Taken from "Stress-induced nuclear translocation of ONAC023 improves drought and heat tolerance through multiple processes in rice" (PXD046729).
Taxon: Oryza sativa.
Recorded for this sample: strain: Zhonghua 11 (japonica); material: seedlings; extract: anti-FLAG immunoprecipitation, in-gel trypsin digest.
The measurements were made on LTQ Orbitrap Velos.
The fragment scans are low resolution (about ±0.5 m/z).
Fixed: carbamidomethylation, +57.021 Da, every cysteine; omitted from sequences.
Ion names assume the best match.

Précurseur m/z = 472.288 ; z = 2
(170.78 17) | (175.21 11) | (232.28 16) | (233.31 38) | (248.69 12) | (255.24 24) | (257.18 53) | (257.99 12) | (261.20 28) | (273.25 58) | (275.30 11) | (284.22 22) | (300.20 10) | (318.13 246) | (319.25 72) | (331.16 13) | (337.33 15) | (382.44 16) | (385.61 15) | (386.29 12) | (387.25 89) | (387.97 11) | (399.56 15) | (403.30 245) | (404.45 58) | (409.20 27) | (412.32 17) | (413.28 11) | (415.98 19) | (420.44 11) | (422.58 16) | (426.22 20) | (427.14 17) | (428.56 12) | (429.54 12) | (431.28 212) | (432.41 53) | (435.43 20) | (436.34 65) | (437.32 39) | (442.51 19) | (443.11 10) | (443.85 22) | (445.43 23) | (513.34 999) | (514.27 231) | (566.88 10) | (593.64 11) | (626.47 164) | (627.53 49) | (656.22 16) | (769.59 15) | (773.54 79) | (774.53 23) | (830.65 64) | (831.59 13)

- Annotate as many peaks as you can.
  * 513.34 = y4
* 257.18 = y4²⁺
* 626.47 = y5 +L
* 773.54 = y6 +F
* 387.25 = y6²⁺
* 318.13 = b3 +VAF
* 431.28 = b4 +L
* 403.30 = a4
* 432.41 = b4 M+1
* 514.27 = y4 M+1
* 627.53 = y5 M+1
* 774.53 = y6 M+1

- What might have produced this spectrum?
    VAFLAPK(ac)R, firm

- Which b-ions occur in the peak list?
  b3 and b4.

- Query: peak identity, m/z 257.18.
  Ion: y4²⁺. m/z: 257.18. Corresponds to the last 4 residues (APKR), charge 2+.